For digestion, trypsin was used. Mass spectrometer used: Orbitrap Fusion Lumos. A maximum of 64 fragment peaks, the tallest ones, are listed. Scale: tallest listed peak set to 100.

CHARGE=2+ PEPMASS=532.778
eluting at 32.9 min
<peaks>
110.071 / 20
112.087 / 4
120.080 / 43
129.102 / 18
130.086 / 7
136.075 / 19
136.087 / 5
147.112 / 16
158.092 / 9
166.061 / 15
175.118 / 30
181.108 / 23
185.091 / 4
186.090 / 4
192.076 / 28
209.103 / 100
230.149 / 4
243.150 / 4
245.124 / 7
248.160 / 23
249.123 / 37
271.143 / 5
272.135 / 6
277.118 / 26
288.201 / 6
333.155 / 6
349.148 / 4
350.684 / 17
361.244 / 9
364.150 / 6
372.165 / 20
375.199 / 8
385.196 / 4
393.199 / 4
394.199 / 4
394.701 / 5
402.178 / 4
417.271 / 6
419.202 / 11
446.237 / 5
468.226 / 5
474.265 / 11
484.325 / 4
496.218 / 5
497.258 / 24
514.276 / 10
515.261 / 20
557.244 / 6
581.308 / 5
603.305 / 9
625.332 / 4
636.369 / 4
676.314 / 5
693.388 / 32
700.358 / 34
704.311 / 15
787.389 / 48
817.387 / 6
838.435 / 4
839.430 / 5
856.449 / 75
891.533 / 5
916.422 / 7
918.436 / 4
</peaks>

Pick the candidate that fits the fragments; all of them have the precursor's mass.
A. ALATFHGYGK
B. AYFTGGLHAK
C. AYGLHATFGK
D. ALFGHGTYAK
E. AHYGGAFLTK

AHYGGAFLTK, listed as E. For the b and y ions, the match counts are 3 for A, 3 for B, 3 for C, 3 for D and 13 for E.

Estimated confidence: firm
Interpreted peaks:
- imm. H, 110.071
- imm. F, 120.080
- y1-H2O, 129.102
- y1-NH3, 130.086
- imm. Y, 136.075
- y1, 147.112
- a2, 181.108
- b2, 209.103
- y2-H2O, 230.149
- y2, 248.160
- int. GGAF, 333.155
- int. YGGA, 349.148
- y3, 361.244
- b3, 372.165
- y9++, 497.258
- b6, 557.244
- y6, 636.369
- a7, 676.314
- y7, 693.388
- b7, 704.311
- b8, 817.387
- y8-H2O, 838.435
- y8-NH3, 839.430
- y8, 856.449
- b9, 918.436